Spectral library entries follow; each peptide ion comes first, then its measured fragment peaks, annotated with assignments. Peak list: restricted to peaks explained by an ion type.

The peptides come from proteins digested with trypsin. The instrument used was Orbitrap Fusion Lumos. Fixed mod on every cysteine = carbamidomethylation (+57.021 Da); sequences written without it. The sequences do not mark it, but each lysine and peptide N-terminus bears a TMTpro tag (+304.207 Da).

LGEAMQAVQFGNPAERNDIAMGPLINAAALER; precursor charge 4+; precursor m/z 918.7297
155.081	5	internal GP
175.119	10	y1
183.149	7	internal PL-CO
211.144	7	internal PL
228.133	6	internal VQ
260.106	9	internal MQ
268.165	7	internal GPL
299.171	3	internal QAV
304.161	4	y2
331.143	4	internal AMQ
417.245	3	y3
418.298	10	b1
488.283	6	y4
534.314	12	y10^2
559.320	13	y5
604.362	24	b3
630.356	14	y6
657.386	4	b4-H2O
675.399	100	b4
683.310	9	internal PAERND
744.399	47	y7
806.440	38	b5
857.482	31	y8
934.497	23	b6
970.572	6	y9
1005.535	33	b7
1061.560	12	y20^2
1062.056	25	y20^2 isotope
1067.621	36	y10
1104.603	18	b8
1117.051	32	b18^2
1117.553	48	b18^2 isotope
1124.641	35	y11
1147.090	18	y22^2
1147.589	36	y22^2 isotope
1220.623	14	y23^2
1221.124	31	y23^2 isotope
1276.143	13	y24-NH3^2
1284.651	13	y24^2
1285.153	32	y24^2 isotope
1303.144	6	b22^2
1303.646	13	b22^2 isotope
1326.717	15	y13
1439.794	5	y14
Match probability: 0.99

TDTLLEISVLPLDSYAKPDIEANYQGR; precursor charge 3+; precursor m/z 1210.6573
232.140	5	y2
243.134	8	internal LE
305.214	12	intact tag
326.170	7	internal PLD
360.199	7	y3
406.262	10	b1
413.203	5	internal PLDS
521.289	29	b2
523.263	7	y4
622.336	26	b3
637.304	7	y5
707.425	9	a4
708.341	24	y6
717.409	5	b4-H2O
735.420	75	b4
754.441	7	internal SYAK
797.928	17	y11^2
833.445	11	y12^2
837.382	12	y7
848.503	55	b5
914.976	7	y13^2
950.466	51	y8
958.494	41	y14^2
977.546	81	b6
1065.494	5	y9
1090.629	43	b7
1121.075	43	y17^2
1159.651	28	b8-H2O
1162.546	100	y10
1177.655	30	b8
1204.984	14	p-NH3^3
1234.710	15	b17^2
1258.720	35	b9-H2O
1389.814	31	b10
1594.843	8	y11
1665.893	9	y12
1828.952	5	y13
1915.985	11	y14
2031.003	5	y15
2241.150	22	y17
Match probability: 0.99

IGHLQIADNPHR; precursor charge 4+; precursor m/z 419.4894
110.071	38	imm(H)
175.119	33	y1
205.119	35	y3^2
214.155	6	internal LQ-CO
235.119	7	internal PH
242.150	10	internal LQ
295.152	6	y2-NH3
305.214	9	intact tag
306.693	60	b3^2
312.178	42	y2
363.235	26	b4^2
409.230	53	y3
427.264	100	b5^2
475.321	61	b2
483.806	17	b6^2
506.248	3	y4-NH3
519.325	6	b7^2
523.273	19	y4
576.839	10	b8^2
584.383	12	a3
612.379	44	b3
621.274	3	y5-NH3
625.349	2	b9-NH3^2
638.301	13	y5
691.328	2	y6-H2O
692.311	5	y6-NH3
697.469	4	a4
709.337	18	y6
725.462	18	b4
805.393	2	y7-NH3
822.420	6	y7
933.453	3	y8-NH3
950.487	2	y8
Match probability: 0.99

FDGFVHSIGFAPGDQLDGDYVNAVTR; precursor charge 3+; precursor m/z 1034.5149
110.071	38	imm(H)
120.080	4	imm(F)
175.118	5	y1
207.087	4	internal HS-H2O
225.098	6	internal HS
270.108	7	internal PGD
276.166	4	y2
375.234	4	y3
395.203	4	internal HSIG
398.166	10	internal PGDQ
446.272	4	y4
452.283	4	b1
504.267	62	b6^2
538.777	63	b7-H2O^2
547.782	88	b7^2
567.310	20	b2
595.320	26	b8-H2O^2
604.324	9	b8^2
623.830	8	b9-H2O^2
624.331	15	b3
626.278	9	internal PGDQLD
632.835	81	b9^2
659.383	6	y6
706.369	23	b10^2
732.881	3	b11-H2O^2
741.888	19	b11^2
743.404	13	a4
771.399	53	b4
810.384	16	y15^2
822.445	40	y7
842.472	10	a5
870.467	100	b5
937.474	4	y8
979.531	4	a6
994.493	57	y9
1007.526	13	b6
1076.548	3	b7-H2O
1094.559	7	b7
1109.520	27	y10
1189.629	3	b8-H2O
1207.641	4	b8
1222.603	15	y11
1264.664	5	b9
1333.641	8	y12-NH3
1350.663	19	y12
1383.738	3	a10
1411.734	6	b10
1465.693	5	y13
1482.768	6	b11
1522.710	10	y14
1601.754	4	y15-H2O
1602.744	5	y15-NH3
1619.763	67	y15
1690.800	11	y16
1837.869	4	y17
1894.891	13	y18
Match probability: 0.99

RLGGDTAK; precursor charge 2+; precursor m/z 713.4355
305.214	10	intact tag
451.321	9	y1
461.315	17	b1
574.402	7	b2
623.406	35	y3
704.431	11	p-H2O^2
704.924	81	p-NH3^2
786.445	9	b5-NH3
803.469	100	b5
947.557	6	y7-H2O
965.556	7	y7
975.555	8	b7
Match probability: 0.90